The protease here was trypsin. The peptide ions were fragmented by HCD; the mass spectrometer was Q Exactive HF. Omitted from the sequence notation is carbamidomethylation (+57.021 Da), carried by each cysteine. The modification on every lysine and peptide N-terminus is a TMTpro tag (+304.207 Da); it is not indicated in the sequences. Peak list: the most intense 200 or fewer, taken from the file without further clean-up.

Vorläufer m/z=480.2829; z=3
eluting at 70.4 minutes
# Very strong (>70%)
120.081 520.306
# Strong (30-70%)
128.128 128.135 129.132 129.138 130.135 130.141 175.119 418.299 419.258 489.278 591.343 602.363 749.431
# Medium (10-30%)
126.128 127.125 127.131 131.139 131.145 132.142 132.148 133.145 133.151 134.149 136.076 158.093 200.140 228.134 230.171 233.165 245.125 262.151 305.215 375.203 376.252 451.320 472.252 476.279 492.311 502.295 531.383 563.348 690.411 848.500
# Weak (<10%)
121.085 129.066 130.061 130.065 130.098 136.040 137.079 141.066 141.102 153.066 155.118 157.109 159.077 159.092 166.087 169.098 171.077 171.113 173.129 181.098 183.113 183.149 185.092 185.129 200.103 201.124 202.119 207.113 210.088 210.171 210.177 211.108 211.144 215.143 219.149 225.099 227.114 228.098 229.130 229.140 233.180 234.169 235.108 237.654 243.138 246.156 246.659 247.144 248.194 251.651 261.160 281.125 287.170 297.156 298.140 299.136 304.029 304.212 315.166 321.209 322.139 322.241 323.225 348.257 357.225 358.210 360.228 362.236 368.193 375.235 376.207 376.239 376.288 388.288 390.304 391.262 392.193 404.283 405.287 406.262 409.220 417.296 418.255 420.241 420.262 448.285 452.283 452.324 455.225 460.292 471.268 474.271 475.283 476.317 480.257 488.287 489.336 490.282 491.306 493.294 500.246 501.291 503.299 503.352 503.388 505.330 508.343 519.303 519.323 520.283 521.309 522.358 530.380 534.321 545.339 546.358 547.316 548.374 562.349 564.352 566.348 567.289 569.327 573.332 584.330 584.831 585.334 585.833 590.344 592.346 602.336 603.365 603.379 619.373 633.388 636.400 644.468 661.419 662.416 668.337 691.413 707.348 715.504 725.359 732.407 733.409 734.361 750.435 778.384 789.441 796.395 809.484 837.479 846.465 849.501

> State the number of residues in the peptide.
It contains 10 residues.

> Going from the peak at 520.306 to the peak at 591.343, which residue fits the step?
Between the peaks lies a gap of 71.037, matching alanine (A), for which the residue mass is 71.037.

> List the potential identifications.
NTAVFINISR
Probability: 0.99
Other possibilities: none close

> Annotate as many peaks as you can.
120.081 [immonium F], 121.085 [immonium F 13C], 126.128 [reporter], 127.125 [reporter], 127.131 [reporter], 128.128 [reporter], 128.135 [reporter], 129.132 [reporter], 129.138 [reporter], 130.135 [reporter], 130.141 [reporter], 131.139 [reporter], 131.145 [reporter], 132.142 [reporter], 132.148 [reporter], 133.145 [reporter], 133.151 [reporter], 134.149 [reporter], 157.109 [y1-H2O], 158.093 [y1-NH3], 171.113 [int AV], 173.129 [int IS-CO], 175.119 [y1], 183.113 [int IS-H2O], 200.140 [int IN-CO], 201.124 [int IS], 219.149 [int VF-CO], 228.134 [int IN], 229.140 [int IN 13C], 233.165 [int FI-CO], 234.169 [int FI-CO 13C], 245.125 [y2-NH3], 247.144 [int VF], 261.160 [int FI], 262.151 [y2], 297.156 [int NIS-H2O], 305.215 [whole tag], 315.166 [int NIS], 357.225 [y3-H2O], 358.210 [y3-NH3], 360.228 [int VFI], 375.203 [int FIN], 375.235 [y3], 376.207 [int FIN 13C], 376.239 [y3 13C], 391.262 [a1], 419.258 [b1], 420.262 [b1 13C], 471.268 [y4-H2O], 472.252 [y4-NH3], 474.271 [int VFIN], 488.287 [int FINI], 489.278 [y4], 490.282 [y4 13C], 492.311 [a2], 502.295 [b2-H2O], 503.299 [b2-H2O 13C], 520.306 [b2], 521.309 [b2 13C], 563.348 [a3], 564.352 [a3 13C], 573.332 [b3-H2O], 585.334 [y5-NH3], 591.343 [b3], 592.346 [b3 13C], 602.363 [y5], 603.365 [y5 13C], 662.416 [a4], 690.411 [b4], 691.413 [b4 13C], 732.407 [y6-NH3], 749.431 [y6], 750.435 [y6 13C], 809.484 [a5], 837.479 [b5], 848.500 [y7], 849.501 [y7 13C]

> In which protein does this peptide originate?
Glyoxylate reductase/hydroxypyruvate reductase (Grhpr, A0A8J8XIM5), residues 280 to 289.

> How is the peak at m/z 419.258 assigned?
The annotation at m/z 419.258 is b1, which stands for the first residue (N), charge 1+.